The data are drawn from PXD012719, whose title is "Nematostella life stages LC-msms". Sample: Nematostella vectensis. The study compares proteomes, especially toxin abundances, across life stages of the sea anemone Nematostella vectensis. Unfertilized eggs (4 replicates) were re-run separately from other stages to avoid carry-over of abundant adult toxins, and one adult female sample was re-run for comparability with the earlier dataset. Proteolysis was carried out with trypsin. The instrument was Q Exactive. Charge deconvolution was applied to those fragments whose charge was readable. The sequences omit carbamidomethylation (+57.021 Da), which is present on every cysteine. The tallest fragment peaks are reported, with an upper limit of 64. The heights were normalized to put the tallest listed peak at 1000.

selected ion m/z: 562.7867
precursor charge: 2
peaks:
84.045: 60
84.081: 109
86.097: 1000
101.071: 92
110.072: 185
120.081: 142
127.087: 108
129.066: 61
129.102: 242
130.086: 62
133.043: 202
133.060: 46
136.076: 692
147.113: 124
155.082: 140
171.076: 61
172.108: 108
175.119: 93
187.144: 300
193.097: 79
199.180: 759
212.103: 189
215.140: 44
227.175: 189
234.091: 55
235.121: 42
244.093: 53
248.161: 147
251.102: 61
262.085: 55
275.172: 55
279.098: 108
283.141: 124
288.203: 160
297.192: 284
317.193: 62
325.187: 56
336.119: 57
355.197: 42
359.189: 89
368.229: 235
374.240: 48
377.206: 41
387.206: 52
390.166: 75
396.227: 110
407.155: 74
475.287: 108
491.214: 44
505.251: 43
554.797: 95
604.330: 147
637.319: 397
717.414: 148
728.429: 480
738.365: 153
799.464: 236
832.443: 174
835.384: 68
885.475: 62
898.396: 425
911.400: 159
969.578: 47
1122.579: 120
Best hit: LLCTPYETK
Assignment confidence: 99%
Backbone bonds with an ion: 6 of 8
Taxon: Nematostella vectensis
Identified fragments: {"immonium E-H2O": 84.045, "immonium K-NH3": 84.081, "immonium L/I": 86.097, "y1-H2O": 129.102, "y1-NH3": 130.086, "immonium C(cam)": 133.043, "immonium Y": 136.076, "y1": 147.113, "a2": 199.180, "b2": 227.175, "CT-CO internal": 234.091, "y2": 248.161, "CT internal": 262.085, "y3-H2O": 359.189, "y3": 377.206, "b3": 387.206, "PYE internal": 390.166, "TPYE internal": 491.214, "y5": 637.319, "y6": 738.365, "y7": 898.396}